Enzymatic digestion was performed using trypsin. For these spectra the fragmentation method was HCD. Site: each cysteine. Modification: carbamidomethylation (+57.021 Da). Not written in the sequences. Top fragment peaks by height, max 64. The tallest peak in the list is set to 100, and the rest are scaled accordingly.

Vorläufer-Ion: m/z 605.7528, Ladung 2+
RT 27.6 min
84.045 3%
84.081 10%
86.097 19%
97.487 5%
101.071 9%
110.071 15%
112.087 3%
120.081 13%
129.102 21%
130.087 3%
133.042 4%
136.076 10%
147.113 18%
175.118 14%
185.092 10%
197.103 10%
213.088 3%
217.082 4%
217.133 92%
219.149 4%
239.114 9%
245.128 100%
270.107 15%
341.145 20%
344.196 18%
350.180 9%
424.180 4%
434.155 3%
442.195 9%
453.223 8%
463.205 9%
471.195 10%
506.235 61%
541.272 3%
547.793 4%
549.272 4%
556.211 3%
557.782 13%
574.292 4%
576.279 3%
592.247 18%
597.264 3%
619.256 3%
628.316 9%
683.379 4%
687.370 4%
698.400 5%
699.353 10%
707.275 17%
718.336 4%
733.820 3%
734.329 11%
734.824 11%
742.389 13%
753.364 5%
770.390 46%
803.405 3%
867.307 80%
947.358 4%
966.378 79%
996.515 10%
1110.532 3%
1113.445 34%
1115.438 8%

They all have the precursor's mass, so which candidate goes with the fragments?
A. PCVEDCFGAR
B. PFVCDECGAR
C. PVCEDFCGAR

Answer: B

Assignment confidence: 0.99
Labelled peaks: 245.13 b2, 217.13 a2, 867.31 y7, 966.38 y8, 1113.45 y9, 592.25 y5, 344.20 b3, 707.28 y6, 175.12 y1, 120.08 imm(F), 463.21 y4, 133.04 imm(C(cam)), 84.05 imm(E-H2O), 434.16 y7++, 112.09 imm(R-NH3), 619.26 b5